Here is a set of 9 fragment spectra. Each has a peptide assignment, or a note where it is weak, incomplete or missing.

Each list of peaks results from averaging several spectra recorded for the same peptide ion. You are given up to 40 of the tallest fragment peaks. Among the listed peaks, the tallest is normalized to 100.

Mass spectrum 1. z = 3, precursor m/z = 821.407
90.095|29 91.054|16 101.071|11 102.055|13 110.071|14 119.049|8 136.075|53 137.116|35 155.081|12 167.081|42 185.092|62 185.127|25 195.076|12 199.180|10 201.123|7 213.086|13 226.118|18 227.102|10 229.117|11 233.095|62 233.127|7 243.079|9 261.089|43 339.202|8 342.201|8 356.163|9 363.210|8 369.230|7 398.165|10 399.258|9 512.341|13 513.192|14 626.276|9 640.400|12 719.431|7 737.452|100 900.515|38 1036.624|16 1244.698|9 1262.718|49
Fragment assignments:
261.089 b2 +EM
1244.698 y9-NH3
243.079 b2-H2O
356.163 b3-H2O
102.055 a1
233.095 a2
339.202 PQL internal
342.201 LLD internal
101.071 Q immonium
136.075 Y immonium
Best hit: EMLLDAM[+57.0215]ENPEK[+57.0215]YPQLTIR[+57.0215]
Confidence in the match: long shot, 30%
Not ruled out: EMLLDAM[+57.0215]ENPE[+57.0215]KYPQLTIR[+57.0215] (long shot, 5%); EMLLDAM[+57.0215]E[+57.0215]NPEKYPQLTIR[+57.0215] (long shot, 5%); EMLLD[+57.0215]AM[+57.0215]ENPEKYPQLTIR[+57.0215] (long shot, 5%); other (toss-up, 55%)

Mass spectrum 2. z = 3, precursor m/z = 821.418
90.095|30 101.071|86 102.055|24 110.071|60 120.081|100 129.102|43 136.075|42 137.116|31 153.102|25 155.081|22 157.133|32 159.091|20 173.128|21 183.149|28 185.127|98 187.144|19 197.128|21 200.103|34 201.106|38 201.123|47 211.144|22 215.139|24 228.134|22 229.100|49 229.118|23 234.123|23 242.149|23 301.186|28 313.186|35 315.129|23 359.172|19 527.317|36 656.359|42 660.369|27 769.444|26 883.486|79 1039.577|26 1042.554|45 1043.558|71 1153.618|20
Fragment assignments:
185.127 b2 +LA
313.186 b3 +Q
157.133 a2
101.071 Q immonium
102.055 E immonium
120.081 F immonium
Best hit: LAQFTSLQ[+0.9840]ADLEN[+0.9840]GVNLEQTIR
Confidence in the match: long shot, 10%
Not ruled out: LAQFTSLQADLEN[+0.9840]GVNLEQ[+0.9840]TIR (long shot, 10%); LAQFTSLQADLEN[+0.9840]GVN[+0.9840]LEQTIR (long shot, 10%); LAQFTSLQADLEN[+0.9840]GVNLEQTIR[+0.9840] (long shot, 10%); other (toss-up, 60%)

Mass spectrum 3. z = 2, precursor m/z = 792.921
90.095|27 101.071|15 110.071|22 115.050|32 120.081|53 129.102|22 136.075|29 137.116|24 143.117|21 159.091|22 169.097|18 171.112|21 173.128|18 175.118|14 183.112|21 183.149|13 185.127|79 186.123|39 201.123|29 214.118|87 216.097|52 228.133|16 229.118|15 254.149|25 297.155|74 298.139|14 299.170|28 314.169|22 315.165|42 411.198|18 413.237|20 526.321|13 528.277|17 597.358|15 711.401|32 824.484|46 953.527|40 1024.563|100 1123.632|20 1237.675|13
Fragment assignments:
115.050 b1 +[+43.0058]-A
214.118 b2 +V
315.165 b3 +T
528.277 b5 +NV
297.155 b3-H2O
411.198 b4-H2O
186.123 a2
299.170 LNA internal
314.169 AEL internal
413.237 VAEL internal
Best hit: [+43.0058]-AVTNVAELNALVER[+43.0058]
Confidence in the match: very likely, 90%
PTMs: carbamylation on the N-terminus and carbamylation on R14
Species: Escherichia coli
Stretches of unproven order: N4-V5, A6-R14

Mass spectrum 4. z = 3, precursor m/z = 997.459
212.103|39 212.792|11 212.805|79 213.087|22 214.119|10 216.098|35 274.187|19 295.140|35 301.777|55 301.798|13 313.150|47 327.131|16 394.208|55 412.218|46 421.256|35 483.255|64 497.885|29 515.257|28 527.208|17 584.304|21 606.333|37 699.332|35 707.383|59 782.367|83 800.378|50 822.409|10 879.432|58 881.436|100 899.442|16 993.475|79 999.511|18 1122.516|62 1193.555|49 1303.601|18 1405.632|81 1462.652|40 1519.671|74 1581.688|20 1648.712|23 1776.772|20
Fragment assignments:
274.187 y2 +VR
421.256 y3 +F
606.333 y5 +GQ
707.383 y6 +T
822.409 y7 +D
879.432 y8 +G
993.475 y9 +N
1122.516 y10 +E
1193.555 y11 +A
1405.632 y13 +PD
1462.652 y14 +G
1519.671 y15 +G
1648.712 y16 +E
1776.772 y18 +GA
213.087 b2 +[+58.0055]-PG
212.103 GGP internal
214.119 VN internal
216.098 NT internal
327.131 GGPD internal
527.208 PDAEN internal
Best hit: [+58.0055]-PGTVATDTVVNTGAEGGPDAENGDTGQFVR
Confidence in the match: near certain, 99%
PTMs: carboxymethylation on the N-terminus
Species: Escherichia coli
Stretches of unproven order: P1-G2, T3-T12, G13-A14, P18-D19, G26-Q27, V29-R30

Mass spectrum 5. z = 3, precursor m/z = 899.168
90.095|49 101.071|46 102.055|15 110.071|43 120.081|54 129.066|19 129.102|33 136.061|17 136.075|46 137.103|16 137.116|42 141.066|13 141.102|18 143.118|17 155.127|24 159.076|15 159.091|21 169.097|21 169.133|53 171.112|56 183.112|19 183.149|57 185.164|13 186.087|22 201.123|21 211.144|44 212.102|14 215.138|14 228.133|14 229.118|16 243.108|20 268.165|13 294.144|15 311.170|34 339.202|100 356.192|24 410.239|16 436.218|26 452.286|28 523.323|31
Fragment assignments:
155.127 y1 +K[+8.0142]
171.112 b2 +LG
356.192 b4 +AN
137.116 y1-H2O
436.218 b5-NH3
143.118 a2
243.108 GAN internal
311.170 NPV internal
339.202 PLQ internal
452.286 PLQL internal
523.323 PLQLA internal
101.071 Q immonium
102.055 E immonium
110.071 H immonium
120.081 F immonium
Best hit: LGANPVPLQLAIGAEEHFTGVVDLVK[+8.0142]
Confidence in the match: toss-up, 60%
Not ruled out: other (toss-up, 40%)

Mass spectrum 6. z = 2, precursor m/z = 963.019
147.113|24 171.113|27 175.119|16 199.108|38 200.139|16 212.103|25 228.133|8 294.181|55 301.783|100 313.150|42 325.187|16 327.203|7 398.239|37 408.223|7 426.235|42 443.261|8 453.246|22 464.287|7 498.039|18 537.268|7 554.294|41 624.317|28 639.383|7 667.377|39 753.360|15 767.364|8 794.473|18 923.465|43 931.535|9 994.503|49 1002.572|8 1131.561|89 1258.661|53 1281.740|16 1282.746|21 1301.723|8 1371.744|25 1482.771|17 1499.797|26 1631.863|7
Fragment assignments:
147.113 y1 +K
294.181 y2 +F
464.287 y4 +GL
624.317 y5 +C[+57.0215]
753.360 y6 +E
923.465 y8 +GL
994.503 y9 +A
1131.561 y10 +H
1258.661 y11 +I[+14.0157]
1371.744 y12 +I
1499.797 y13 +Q
199.108 b2 +TP
313.150 b3 +N
426.235 b4 +I
554.294 b5 +Q
667.377 b6 +I
794.473 b7 +I[+14.0157]
931.535 b8 +H
1002.572 b9 +A
1301.723 b12 +GLE
1631.863 b15 +C[+57.0215]GL
1482.771 y13-NH3
408.223 b4-H2O
537.268 b5-NH3
171.113 a2
398.239 a4
639.383 a6
200.139 NI-CO internal
212.103 PN internal
228.133 NI internal
325.187 PNI internal
453.246 PNIQ internal
Best hit: TPNIQII[+14.0157]HAGLEC[+57.0215]GLFK
Confidence in the match: near certain, 99%
PTMs: methylation on I7 and carbamidomethylation on C13
Species: Escherichia coli
Stretches of unproven order: T1-P2, G10-L11, G14-L15

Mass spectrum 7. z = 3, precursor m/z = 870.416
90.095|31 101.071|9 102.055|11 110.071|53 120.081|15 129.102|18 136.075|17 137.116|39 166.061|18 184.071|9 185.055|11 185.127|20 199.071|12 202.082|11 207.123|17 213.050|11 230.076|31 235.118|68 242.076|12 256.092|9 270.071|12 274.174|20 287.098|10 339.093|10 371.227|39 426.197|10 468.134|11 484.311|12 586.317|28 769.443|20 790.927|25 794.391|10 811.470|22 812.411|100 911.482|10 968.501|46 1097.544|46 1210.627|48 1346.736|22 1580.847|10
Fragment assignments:
230.076 b2 +NN[+0.9840]
287.098 b3 +G
213.050 b2-NH3
270.071 b3-NH3
202.082 a2
101.071 Q immonium
102.055 E immonium
110.071 H immonium
Best hit: NN[+0.9840]GSEVQSLDPHK[+0.9840]IEGVPESNISR[+0.9840]
Confidence in the match: toss-up, 45%
Not ruled out: NN[+0.9840]GSEVQSLDPHK[+0.9840]IEGVPESN[+0.9840]ISR (long shot, 5%); N[+0.9840]NGSEVQSLDPHK[+0.9840]IEGVPESNISR[+0.9840] (long shot, 5%); other (toss-up, 45%)

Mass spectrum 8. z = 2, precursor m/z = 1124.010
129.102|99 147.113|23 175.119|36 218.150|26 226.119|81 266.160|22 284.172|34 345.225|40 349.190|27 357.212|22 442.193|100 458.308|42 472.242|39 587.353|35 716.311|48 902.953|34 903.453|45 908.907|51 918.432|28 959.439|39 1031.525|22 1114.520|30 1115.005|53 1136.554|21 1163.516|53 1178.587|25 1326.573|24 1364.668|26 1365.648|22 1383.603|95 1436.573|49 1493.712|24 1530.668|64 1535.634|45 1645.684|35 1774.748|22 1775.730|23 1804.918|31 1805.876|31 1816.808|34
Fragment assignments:
147.113 y1 +K
218.150 y2 +A
349.190 y3 +M
1436.573 y13
1535.634 y14 +V
1816.808 y17 +PAI
908.907 y17^2
959.439 y18^2 +T
1136.554 b11
129.102 y1-H2O
1115.005 parent-H2O^2
Best hit: LTDTPAIVSTDADEMSTQMAK, carrying a sodium ion in place of a proton (+21.982 Da) at an undetermined site
Confidence in the match: very likely, 90%
Species: Escherichia coli

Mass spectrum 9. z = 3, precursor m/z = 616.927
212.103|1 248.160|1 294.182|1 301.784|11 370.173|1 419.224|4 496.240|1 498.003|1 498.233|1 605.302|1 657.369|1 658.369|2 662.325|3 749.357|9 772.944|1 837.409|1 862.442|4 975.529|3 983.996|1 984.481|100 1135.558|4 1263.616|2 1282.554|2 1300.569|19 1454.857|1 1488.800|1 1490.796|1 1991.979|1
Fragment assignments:
248.160 y2 +TK
419.224 y4 +GN
605.302 y5 +W
662.325 y6 +G
749.357 y7 +S
862.442 y8 +I
975.529 y9 +L
Best hit: SCAAAGT[+79.9663]ECLISGWGNTK
Confidence in the match: toss-up, 50%
Not ruled out: S[+79.9663]CAAAGTECLISGWGNTK (toss-up, 40%)

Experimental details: Organism: Escherichia coli. Acquired with HCD fragmentation.